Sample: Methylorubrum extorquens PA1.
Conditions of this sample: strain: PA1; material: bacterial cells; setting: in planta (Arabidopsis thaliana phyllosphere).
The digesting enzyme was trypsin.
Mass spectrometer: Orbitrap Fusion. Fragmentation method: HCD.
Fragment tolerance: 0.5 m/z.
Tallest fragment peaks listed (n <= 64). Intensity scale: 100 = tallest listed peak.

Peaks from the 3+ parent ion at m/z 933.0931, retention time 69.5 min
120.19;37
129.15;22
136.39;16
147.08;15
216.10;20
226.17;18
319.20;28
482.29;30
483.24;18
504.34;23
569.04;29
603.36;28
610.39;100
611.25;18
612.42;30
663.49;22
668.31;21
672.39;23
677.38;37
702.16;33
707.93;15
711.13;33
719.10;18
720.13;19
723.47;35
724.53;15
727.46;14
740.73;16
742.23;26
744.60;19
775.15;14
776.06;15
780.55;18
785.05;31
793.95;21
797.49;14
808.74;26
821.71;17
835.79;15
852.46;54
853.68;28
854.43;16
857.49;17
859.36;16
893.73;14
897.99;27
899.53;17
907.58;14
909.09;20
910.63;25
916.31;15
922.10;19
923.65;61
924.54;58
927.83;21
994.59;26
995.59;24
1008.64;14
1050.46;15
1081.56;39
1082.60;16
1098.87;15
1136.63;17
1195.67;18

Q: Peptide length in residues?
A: It has 26 residues.

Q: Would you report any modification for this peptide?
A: The answer is no.

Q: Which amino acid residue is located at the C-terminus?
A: Lysine (K).

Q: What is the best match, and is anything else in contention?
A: TNPQTEHELGDESFMSAAELGAYTAK 0.99

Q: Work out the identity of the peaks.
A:
ion	m/z
immonium F	120.19
y1-H2O	129.15
y1	147.08
b2	216.10
y3	319.20
y4	482.29
y6	610.39
y6 isotope	611.25
b13-H2O++	711.13
b13++	720.13
y7	723.47
y7 isotope	724.53
y8	852.46
y18-H2O++	922.10
y9	923.65
y10	994.59
b9	1050.46
y11	1081.56
y11 isotope	1082.60
y12-NH3	1195.67

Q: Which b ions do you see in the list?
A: b2, b9 and b13.

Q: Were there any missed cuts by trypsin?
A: No site was missed.